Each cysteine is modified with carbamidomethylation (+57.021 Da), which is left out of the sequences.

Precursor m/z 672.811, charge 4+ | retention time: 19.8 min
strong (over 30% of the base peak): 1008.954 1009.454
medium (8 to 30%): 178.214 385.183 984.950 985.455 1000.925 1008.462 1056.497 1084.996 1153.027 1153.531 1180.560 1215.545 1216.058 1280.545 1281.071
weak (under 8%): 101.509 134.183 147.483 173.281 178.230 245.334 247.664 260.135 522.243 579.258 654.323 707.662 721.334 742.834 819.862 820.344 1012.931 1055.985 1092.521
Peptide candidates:
* HTEHGAAFPPGSSCGQQQEVHVAEK (0.90)
Mods: only the fixed ones
Formula: C113H170N36O39S
Theoretical neutral mass: 2687.2147 Da
Cleavages seen: 6 of 24
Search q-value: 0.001
Neutral mass: 2687.215 Da
Ions assigned: z2+ = 260.14, c3+ = 385.18, c4+ = 522.24, c5+ = 579.26, c7+ = 721.33, c16++ = 819.86, z18++ = 984.95, z20++ = 1055.99, z22++ = 1153.03, z22++ isotope = 1153.53, c23++ = 1215.55

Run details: Experimental condition: run type: standard; material: synthetic tryptic peptide pool. Which instrument and fragmentation? Orbitrap Fusion ETD and ETD. Source: synthetic peptides.